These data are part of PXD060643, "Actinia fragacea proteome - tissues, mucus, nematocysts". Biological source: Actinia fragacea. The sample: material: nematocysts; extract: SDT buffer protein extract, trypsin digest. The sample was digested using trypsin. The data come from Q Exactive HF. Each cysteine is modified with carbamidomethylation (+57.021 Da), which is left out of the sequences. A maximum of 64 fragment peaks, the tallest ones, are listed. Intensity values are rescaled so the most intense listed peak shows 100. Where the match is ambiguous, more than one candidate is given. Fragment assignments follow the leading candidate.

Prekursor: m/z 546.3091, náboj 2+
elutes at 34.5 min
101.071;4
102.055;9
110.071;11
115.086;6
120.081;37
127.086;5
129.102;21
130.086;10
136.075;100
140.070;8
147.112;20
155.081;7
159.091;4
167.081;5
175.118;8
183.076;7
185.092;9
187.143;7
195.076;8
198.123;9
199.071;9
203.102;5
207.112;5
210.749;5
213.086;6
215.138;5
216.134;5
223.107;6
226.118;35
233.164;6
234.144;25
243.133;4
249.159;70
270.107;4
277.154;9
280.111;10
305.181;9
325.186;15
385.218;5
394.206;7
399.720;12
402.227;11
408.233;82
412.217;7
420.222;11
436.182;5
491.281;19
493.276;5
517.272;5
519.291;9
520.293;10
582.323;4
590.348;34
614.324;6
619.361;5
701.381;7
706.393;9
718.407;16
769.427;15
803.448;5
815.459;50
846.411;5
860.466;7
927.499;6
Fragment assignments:
101.071 imm Q
129.102 y1-H2O
130.086 y1-NH3
136.075 imm Y
147.112 y1
198.123 int PQ-CO
216.134 y2-H2O
226.118 int PQ
234.144 y2
249.159 a2
277.154 b2
305.181 y3
325.186 int PQV
399.720 y8-NH3(2+)
408.233 y8(2+)
412.217 int PQVS
491.281 y5
582.323 int PQVSVA
590.348 y6
701.381 y7-NH3
718.407 y7
769.427 b7-H2O
815.459 y8
Proposed peptides: {"YLPQVSVASK": 0.99}
Backbone bonds with an ion: 7 of 9
Protein match: Very long-chain specific acyl-CoA dehydrogenase, mitochondrial (LOC116295518, A0A6P8HV19)
Protein positions: 183-192
Order not shown by the fragments: Y1-L2, S6-V7